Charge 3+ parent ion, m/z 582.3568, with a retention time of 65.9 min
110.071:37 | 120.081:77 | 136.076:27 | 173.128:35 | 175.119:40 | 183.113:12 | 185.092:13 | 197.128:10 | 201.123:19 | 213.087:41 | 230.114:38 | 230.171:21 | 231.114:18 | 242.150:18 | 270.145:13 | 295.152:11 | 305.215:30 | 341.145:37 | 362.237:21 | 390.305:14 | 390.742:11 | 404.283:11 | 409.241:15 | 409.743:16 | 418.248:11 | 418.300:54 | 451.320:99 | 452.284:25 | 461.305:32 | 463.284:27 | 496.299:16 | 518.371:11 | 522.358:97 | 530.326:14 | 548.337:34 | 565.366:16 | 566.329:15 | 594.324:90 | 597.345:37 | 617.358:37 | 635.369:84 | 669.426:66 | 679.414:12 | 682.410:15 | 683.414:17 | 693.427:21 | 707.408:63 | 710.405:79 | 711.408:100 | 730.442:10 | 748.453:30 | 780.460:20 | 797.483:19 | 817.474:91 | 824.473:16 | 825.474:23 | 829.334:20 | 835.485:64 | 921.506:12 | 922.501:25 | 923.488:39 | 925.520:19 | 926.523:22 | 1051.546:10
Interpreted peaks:
451.320 → y1
522.358 → y2
669.426 → y3
797.483 → y4
362.237 → b1
461.305 → b2
548.337 → b3
635.369 → b4
748.453 → b5
835.485 → b6
780.460 → y4-17
683.414 → y10-18^2+
530.326 → b3-18
617.358 → b4-18
730.442 → b5-18
817.474 → b6-18
120.081 → imm(F)
305.215 → intact tag
Peptide matches:
* (tmtpro)-GVSSLSIQFAK(tmtpro) (prob. 0.99)
Modified residues: a TMTpro tag on the N-terminus and a TMTpro tag on K11 | Elemental formula: C67[13C]14H135N15[15N]4O22 | Calculated mass: 1744.0380 Da | Precursor error: +6.0 ppm | Intensity explained: 40% | Bond coverage: 10 of 10 | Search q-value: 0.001 | From protein: F-actin-uncapping protein LRRC16A (CARMIL1, Q5VZK9) | Order taken from the database: none

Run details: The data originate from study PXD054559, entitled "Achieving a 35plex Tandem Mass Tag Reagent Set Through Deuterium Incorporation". The sample derives from Homo sapiens. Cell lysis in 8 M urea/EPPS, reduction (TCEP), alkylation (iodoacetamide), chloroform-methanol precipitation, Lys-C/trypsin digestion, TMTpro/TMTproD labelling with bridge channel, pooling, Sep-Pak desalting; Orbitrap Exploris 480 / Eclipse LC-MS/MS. The sample: material: cells. The digesting enzyme was trypsin. Fragmented by HCD.